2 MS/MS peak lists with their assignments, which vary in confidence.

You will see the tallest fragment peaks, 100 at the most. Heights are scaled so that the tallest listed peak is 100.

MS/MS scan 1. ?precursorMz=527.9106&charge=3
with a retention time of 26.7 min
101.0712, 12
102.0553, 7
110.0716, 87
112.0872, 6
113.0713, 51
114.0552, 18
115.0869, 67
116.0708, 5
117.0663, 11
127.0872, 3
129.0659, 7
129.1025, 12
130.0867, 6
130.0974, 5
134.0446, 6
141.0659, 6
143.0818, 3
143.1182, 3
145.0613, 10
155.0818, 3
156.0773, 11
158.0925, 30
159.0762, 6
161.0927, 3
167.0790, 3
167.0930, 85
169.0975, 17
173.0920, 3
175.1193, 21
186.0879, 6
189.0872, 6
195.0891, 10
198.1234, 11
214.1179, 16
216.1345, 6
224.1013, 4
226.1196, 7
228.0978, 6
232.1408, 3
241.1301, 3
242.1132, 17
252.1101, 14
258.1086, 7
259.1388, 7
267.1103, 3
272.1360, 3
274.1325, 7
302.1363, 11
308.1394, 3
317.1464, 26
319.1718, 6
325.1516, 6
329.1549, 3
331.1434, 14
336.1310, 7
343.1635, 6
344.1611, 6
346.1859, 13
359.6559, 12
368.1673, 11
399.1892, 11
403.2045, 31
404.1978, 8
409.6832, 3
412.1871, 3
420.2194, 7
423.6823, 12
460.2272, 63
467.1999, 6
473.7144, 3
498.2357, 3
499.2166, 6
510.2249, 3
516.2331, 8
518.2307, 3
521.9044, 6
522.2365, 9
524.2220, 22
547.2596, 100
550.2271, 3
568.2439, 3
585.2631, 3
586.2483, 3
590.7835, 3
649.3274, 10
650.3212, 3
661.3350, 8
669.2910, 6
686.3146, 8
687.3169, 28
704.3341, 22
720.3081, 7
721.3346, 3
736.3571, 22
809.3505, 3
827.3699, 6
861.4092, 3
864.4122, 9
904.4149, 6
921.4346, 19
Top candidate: H(cam)GQSGHGQSTQTGSR (prob. 0.60); or (cam)-HGQSGHGQSTQTGSR (prob. 0.25)
The site of the modification is ambiguous.
Taxon: Homo sapiens
Marked peaks (first sequence): 101.0712 -> immonium Q | 110.0716 -> immonium H | 112.0872 -> immonium R-NH3 | 158.0925 -> y1-NH3 | 167.0930 -> a1 | 175.1193 -> y1 | 252.1101 -> b2 | 317.1464 -> QST internal | 319.1718 -> y3 | 331.1434 -> b6++ | 359.6559 -> b7++ | 420.2194 -> y4 | 423.6823 -> b8++ | 467.1999 -> b4 | 521.9044 -> p-H2O+++ | 522.2365 -> p-NH3+++ | 524.2220 -> b5 | 649.3274 -> y6 | 736.3571 -> y7 | 864.4122 -> y8 | 904.4149 -> y9-NH3 | 921.4346 -> y9

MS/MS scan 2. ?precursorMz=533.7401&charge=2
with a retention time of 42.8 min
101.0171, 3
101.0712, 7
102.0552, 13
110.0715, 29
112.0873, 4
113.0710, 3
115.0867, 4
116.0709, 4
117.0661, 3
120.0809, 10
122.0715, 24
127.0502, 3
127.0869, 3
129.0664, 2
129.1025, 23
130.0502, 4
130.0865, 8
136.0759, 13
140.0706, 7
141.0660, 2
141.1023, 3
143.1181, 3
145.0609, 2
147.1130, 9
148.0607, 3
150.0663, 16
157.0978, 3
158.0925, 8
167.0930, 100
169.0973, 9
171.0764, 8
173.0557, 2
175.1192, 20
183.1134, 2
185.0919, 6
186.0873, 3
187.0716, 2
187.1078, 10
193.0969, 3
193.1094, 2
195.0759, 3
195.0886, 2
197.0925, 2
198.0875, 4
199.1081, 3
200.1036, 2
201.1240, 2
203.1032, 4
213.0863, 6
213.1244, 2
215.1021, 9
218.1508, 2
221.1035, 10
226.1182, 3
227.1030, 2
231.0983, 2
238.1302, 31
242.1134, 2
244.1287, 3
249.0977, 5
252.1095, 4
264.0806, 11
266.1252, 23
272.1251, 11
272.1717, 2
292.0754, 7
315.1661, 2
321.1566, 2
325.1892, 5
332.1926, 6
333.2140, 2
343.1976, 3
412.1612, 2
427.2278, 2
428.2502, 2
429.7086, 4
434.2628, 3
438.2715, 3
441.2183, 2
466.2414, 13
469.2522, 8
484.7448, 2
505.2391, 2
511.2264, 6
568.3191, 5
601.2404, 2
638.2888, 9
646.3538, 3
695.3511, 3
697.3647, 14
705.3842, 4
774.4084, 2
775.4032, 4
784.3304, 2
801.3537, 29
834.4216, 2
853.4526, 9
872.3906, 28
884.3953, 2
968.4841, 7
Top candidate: (cam)-HAYGDQYR (prob. 0.50); or H(cam)AYGDQYR (prob. 0.40)
The site of the modification is ambiguous.
Taxon: Homo sapiens
Marked peaks (first sequence): 101.0712 -> immonium Q | 110.0715 -> immonium H | 112.0873 -> immonium R-NH3 | 136.0759 -> immonium Y | 145.0609 -> GD-CO internal | 158.0925 -> y1-NH3 | 167.0930 -> a1 | 173.0557 -> GD internal | 175.1192 -> y1 | 195.0886 -> b1 | 238.1302 -> a2 | 266.1252 -> b2 | 321.1566 -> y2-NH3 | 466.2414 -> y3 | 601.2404 -> b5 | 638.2888 -> y5 | 784.3304 -> y6-NH3 | 801.3537 -> y6 | 872.3906 -> y7

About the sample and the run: Taxon: Homo sapiens. Tape-stripped stratum corneum; RapiGest extraction with sonication and heating, TCEP reduction, iodoacetamide alkylation, trypsin digestion, Oasis HLB desalting; label-free LC-MS/MS on Q Exactive. Proteolysis: trypsin. Note that the data were acquired on Q Exactive with HCD fragmentation.